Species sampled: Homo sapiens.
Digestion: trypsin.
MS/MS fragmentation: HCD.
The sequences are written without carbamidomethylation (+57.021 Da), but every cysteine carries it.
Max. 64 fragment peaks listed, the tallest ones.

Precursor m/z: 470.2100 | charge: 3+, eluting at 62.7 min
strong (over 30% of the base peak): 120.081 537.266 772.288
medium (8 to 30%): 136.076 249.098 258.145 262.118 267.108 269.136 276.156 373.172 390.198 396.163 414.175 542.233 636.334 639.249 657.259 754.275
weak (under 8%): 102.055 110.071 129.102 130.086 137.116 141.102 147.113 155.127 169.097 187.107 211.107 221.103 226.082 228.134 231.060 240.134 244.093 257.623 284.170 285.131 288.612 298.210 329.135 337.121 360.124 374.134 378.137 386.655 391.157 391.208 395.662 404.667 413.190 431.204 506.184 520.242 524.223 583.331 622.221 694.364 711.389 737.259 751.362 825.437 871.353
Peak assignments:
147.113,y1 +K
276.156,y2 +E
390.198,y3 +N
537.266,y4 +F
269.136,y4 2+
636.334,y5 +V
751.362,y6 +D
267.108,b2 +EH
414.175,b3 +F
542.233,b4 +Q
657.259,b5 +D
329.135,b5 2+
772.288,b6 +D
871.353,b7 +V
129.102,y1-H2O
130.086,y1-NH3
258.145,y2-H2O
373.172,y3-NH3
520.242,y4-NH3
249.098,b2-H2O
396.163,b3-H2O
524.223,b4-H2O
639.249,b5-H2O
754.275,b6-H2O
378.137,b6-NH3 2+
102.055,a1
231.060,DD internal
244.093,QD internal
262.118,FN internal
285.131,HF internal
413.190,HFQ internal
506.184,FQDD internal
110.071,imm(H)
120.081,imm(F)
Rank 1: EHFQDDVFNEK via the M+1 peak
Estimated confidence: highly likely
Elemental formula: C62H86N16O22; Organism: Homo sapiens